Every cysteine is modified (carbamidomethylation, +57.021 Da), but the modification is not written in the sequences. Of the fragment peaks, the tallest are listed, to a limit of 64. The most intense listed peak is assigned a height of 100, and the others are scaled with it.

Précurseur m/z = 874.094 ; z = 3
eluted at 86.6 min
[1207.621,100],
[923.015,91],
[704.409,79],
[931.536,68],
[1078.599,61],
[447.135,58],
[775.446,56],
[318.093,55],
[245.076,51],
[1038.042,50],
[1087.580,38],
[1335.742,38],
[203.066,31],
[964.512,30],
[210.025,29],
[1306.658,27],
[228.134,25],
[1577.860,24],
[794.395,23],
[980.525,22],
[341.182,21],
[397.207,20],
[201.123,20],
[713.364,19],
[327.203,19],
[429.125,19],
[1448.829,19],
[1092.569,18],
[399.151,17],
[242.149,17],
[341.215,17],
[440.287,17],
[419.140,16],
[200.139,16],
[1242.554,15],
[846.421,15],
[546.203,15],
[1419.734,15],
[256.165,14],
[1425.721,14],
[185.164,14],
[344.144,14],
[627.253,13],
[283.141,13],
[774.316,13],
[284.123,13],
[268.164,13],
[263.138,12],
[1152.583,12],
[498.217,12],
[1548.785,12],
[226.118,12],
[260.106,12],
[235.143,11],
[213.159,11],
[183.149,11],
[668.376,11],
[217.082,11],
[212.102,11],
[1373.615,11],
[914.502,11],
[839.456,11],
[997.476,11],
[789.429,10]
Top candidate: SDDEVDDPAVELKQ[Deamidated]FGVAPFTIAR - very strong, 99%
Mods: deamidation on Q14; Formula: C116H178N28O41; Theoretical neutral mass: 2619.2704 Da; Source protein: Collagen alpha-3(VI) chain (COL6A3, P12111); Residues: 1348-1371; Observed mass: 2619.260 Da; Residues the ladder does not order: S1-D2, P8-V10, K13-Q14, G16-V17, P19-R24
Peak labels: 203.07 is b_2, 217.08 is int(DE-CO), 228.13 is int(GVA), 245.08 is int(DE), 268.16 is int(PAV), 284.12 is int(DPA), 318.09 is b_3, 344.14 is int(DEV), 397.21 is int(PAVE), 399.15 is int(DDPA), 419.14 is a_4, 429.13 is b_4-H2O, 447.14 is b_4, 546.20 is b_5, 668.38 is y_12²⁺, 704.41 is y_6, 775.45 is y_7, 789.43 is y_14²⁺, 914.50 is y_9-NH3, 923.02 is y_17²⁺, 931.54 is y_9, 980.53 is y_18²⁺, 1038.04 is y_19²⁺, 1078.60 is y_10, 1087.58 is y_20²⁺, 1335.74 is y_12, 1448.83 is y_13, 1577.86 is y_14

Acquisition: The origin of the sample is Homo sapiens. Conditions of this sample: material: lung tissue; clinical group: adjacent non-malignant lung tissue; method: nanoLC-MS/MS, Q Exactive Plus, data-dependent, label-free. Protein digestion was performed with trypsin. Fragmentation = HCD.